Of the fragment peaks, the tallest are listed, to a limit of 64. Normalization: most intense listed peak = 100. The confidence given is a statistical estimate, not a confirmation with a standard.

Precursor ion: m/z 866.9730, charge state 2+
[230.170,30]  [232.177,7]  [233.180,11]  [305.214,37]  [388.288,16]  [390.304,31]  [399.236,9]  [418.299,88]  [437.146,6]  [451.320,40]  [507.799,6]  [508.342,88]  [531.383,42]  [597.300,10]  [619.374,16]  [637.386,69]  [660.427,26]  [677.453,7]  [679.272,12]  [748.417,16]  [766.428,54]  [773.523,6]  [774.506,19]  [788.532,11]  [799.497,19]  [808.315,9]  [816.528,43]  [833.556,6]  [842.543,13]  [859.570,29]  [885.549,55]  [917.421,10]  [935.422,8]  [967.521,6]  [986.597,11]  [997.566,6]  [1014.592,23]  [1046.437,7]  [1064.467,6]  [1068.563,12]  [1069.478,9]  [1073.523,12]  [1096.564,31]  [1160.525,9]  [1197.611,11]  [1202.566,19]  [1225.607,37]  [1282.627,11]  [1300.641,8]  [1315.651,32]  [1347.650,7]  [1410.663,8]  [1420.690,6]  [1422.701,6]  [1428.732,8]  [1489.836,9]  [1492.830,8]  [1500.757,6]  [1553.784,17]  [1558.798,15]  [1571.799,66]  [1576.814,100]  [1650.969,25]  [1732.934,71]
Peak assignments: whole tag at 305.214, a1 at 390.304, b1 at 418.299, y1 at 451.320, y2 at 508.342, b3 at 619.374, y3 at 637.386, a7 at 1068.563, b7 at 1096.564, a8 at 1197.611, b8 at 1225.607, b9 at 1282.627, y9 at 1315.651, prec at 1732.934
Top hit: (+304.21)-LNSC(+47.98)IVNEGK(+304.21) (prob. 25%); or (+304.21)-NLSC(+47.98)IVNEGK(+304.21) (prob. 5%); or another sequence or form (prob. 70%)
The peaks leave doubt about the order of one residue pair.

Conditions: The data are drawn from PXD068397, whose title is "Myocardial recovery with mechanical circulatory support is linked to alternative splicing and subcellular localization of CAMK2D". Organism: Homo sapiens. The digestion used trypsin. The data come from Q Exactive HF-X. Fragment peaks have been charge-reduced to 1+ wherever their charge could be determined.